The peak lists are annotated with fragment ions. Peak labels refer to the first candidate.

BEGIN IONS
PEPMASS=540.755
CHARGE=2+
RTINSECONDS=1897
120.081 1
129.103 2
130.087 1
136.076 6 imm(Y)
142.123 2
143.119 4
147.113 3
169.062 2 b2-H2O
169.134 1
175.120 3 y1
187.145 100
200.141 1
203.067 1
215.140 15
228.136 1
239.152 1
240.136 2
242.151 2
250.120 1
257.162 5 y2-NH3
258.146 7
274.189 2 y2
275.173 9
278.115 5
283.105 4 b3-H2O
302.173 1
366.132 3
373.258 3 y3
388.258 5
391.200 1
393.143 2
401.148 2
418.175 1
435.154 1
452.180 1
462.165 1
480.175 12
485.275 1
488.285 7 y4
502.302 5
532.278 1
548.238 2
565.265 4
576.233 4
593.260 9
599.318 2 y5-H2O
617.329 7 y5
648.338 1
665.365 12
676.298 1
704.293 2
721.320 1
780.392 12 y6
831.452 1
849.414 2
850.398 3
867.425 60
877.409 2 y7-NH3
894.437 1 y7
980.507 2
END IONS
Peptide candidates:
#1 EGNYEDVVR, probability 0.99
Modifications: none; Elemental formula: C45H69N13O18; Theoretical neutral mass: 1079.4884 Da; Measured neutral mass: 1079.495 Da; Residues whose order the peaks leave open: E1-G2

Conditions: The sample was digested using trypsin. MS instrument: Orbitrap Fusion Lumos.